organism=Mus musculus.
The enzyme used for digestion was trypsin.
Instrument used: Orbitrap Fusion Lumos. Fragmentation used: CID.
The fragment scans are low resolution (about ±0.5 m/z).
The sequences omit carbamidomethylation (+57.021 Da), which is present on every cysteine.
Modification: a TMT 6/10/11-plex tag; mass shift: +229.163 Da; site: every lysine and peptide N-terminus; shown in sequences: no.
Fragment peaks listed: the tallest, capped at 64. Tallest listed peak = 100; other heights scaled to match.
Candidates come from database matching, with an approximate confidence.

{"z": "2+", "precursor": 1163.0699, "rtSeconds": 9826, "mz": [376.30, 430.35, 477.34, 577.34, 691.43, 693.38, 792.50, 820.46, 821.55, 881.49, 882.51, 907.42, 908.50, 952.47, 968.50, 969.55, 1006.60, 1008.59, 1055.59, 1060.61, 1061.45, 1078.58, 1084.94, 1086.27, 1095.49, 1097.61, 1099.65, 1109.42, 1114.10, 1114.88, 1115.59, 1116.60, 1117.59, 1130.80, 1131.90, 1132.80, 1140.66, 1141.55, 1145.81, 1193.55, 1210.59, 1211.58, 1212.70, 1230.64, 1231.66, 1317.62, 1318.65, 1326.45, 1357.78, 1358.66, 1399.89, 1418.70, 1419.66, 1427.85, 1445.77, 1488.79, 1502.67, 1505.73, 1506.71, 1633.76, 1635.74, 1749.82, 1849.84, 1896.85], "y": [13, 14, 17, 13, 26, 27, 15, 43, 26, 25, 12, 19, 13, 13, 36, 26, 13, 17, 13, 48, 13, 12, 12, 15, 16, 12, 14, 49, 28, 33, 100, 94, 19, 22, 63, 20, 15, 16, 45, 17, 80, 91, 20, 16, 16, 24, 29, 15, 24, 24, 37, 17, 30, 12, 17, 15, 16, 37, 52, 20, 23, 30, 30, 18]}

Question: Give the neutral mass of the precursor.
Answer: Result 2324.125 Da; calc: (m/z − 1.00728) × 2.

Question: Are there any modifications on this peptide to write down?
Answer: No, nothing to report.

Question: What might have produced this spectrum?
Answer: SLFNESTSDFSGMSETK (very strong)

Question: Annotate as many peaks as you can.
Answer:
y(1)	376.30
y(2)	477.34
y(4)	693.38
y(6)	881.49
y(7)	968.50
y(8)	1115.59
y(9)	1230.64
y(10)	1317.62
y(11)	1418.70
y(12)	1505.73
b(2)	430.35
b(3)	577.34
b(4)	691.43
b(5)	820.46
b(6)	907.42
b(7)	1008.59
b(8)	1095.49
b(9)	1210.59
b(10)	1357.78
y(8)-H2O	1097.61
y(12)-NH3	1488.79
b(8)-NH3	1078.58
b(9)-NH3	1193.55
a(5)	792.50
b(5) M+1	821.55
y(6) M+1	882.51
b(6) M+1	908.50
y(7) M+1	969.55
b(10) M+1	1358.66

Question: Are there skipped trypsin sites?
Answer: Missed sites: 0.

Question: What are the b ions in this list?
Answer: b2, b3, b4, b5, b6, b7, b8, b9 and b10.